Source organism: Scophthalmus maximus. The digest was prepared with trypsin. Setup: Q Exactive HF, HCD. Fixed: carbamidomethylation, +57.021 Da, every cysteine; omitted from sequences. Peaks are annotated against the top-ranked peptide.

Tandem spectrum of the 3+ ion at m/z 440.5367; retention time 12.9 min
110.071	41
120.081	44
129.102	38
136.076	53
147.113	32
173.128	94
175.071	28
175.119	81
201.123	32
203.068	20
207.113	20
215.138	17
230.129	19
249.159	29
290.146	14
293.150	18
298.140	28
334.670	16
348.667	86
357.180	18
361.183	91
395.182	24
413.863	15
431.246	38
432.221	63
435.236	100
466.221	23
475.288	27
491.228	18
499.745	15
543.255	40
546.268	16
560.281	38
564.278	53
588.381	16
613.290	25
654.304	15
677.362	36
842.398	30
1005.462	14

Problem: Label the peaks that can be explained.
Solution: 175.119 y1+; 290.146 y2+; 361.183 y3+; 432.221 y4+; 560.281 y5+; 395.182 b3+; 466.221 b4+; 613.290 b5+; 543.255 y5-NH3+; 298.140 b5-H2O++; 230.129 a2+; 110.071 imm H; 120.081 imm F

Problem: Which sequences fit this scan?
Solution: AWHAFM[Oxidation]QAADR (high)